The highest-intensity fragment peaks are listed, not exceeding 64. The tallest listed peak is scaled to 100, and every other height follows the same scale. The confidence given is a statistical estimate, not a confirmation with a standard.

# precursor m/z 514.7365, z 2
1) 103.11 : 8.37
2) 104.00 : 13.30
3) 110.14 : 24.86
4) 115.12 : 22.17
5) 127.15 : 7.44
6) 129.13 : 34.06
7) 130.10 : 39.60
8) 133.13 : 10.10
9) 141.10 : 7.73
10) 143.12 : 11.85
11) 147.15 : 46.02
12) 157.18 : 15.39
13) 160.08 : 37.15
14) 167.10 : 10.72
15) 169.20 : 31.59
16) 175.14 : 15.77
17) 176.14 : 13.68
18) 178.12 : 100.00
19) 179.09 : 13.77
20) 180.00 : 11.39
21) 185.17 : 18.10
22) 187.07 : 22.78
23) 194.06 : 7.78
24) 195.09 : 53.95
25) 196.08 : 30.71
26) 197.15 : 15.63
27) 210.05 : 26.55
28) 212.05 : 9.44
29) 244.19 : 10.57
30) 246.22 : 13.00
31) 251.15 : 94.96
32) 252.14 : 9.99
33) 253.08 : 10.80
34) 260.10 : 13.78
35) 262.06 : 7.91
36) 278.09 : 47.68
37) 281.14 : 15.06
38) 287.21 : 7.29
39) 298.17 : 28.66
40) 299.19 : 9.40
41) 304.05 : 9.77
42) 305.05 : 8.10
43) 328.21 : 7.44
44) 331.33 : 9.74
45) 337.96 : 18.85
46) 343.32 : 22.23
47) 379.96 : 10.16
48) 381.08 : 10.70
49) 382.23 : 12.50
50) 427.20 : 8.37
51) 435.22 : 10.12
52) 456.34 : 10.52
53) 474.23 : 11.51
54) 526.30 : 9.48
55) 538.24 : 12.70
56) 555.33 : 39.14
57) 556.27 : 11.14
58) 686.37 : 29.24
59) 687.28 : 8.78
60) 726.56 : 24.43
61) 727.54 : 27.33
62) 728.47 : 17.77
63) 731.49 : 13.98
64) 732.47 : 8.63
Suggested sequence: C(+57.02)HEQMPVK
How sure: confident, 99%
Other possibilities: -
PTMs: carbamidomethylation on C1
Formula: C42H69N13O13S2
Error: +0.5 ppm
Share of listed intensity explained: 26%
Bond coverage: 6 of 7
Residues whose order the peaks leave open: C1-H2
Peak labels: {"y1": 147.15, "b4": 555.33, "y1-H2O": 129.13, "b5": 686.37, "b2": 298.17, "immonium H": 110.14, "y3": 343.32, "y6": 731.49, "immonium M": 104.00, "y2": 246.22, "b4-NH3": 538.24, "y4": 474.23, "b4 iso1": 556.27, "a1": 133.13, "b5 iso1": 687.28, "y6 iso1": 732.47, "b3": 427.20}

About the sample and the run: Protein cleavage by trypsin. Precursor fragmentation: HCD. Fragments were measured at unit resolution, so match them within 0.5 m/z.